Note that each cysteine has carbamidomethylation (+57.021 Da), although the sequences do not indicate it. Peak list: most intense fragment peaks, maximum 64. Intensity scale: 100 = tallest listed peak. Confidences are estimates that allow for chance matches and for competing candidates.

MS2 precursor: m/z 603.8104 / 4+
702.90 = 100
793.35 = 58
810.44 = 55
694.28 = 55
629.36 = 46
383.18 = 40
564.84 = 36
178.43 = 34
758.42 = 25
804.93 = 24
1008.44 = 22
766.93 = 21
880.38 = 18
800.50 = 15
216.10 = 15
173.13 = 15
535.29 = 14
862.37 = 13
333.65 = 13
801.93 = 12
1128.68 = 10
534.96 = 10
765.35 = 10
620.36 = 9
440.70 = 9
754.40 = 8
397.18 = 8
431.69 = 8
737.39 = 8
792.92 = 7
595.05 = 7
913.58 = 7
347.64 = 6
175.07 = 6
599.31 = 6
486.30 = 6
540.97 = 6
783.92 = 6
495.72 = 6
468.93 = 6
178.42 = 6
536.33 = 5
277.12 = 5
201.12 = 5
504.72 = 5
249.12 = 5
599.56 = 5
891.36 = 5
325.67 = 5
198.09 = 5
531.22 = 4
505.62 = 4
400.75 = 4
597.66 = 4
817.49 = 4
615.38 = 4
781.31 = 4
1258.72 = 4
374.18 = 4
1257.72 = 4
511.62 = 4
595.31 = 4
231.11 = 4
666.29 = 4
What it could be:
1. DSGRDYVSQFEGSALGKQLNLK (confidence 0.99)
Modified residues: none
Share of listed intensity explained: 73%
Backbone bonds with an ion: 12 of 21
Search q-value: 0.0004
Stretches of unproven order: D1-S2, G3-D5, S13-A14, G16-K17, Q18-K22
Assignments:
  175.07 a2
  198.09 internal-SQ-H2O
  216.10 internal-SQ
  249.12 internal-FE-CO
  277.12 internal-FE
  347.64 b6++
  397.18 b7++
  400.75 y7++
  431.69 b8-H2O++
  440.70 b8++
  468.93 y13+++
  495.72 b9-H2O++
  504.72 b9++
  511.62 y14+++
  531.22 b5
  536.33 y10++
  564.84 y11++
  599.31 precursor-H2O++++
  599.56 precursor-NH3++++
  615.38 y5
  620.36 y12-H2O++
  629.36 y12++
  666.29 a6
  694.28 b6
  702.90 y13++
  737.39 y20+++
  758.42 y14-NH3++
  765.35 a7
  766.93 y14++
  793.35 b7
  800.50 y7
  801.93 y15-NH3++
  810.44 y15++
  862.37 b8-H2O
  880.38 b8
  913.58 y8
  1008.44 b9
  1128.68 y11
  1257.72 y12
  1258.72 y12 isotope

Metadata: In terms of species, the sample is from Homo sapiens. Recorded for this sample: material: synovial fluid, immunoprecipitated; clinical group: rheumatoid arthritis. The proteins were cleaved with trypsin. Instrument = Orbitrap Fusion Lumos; fragmentation = HCD.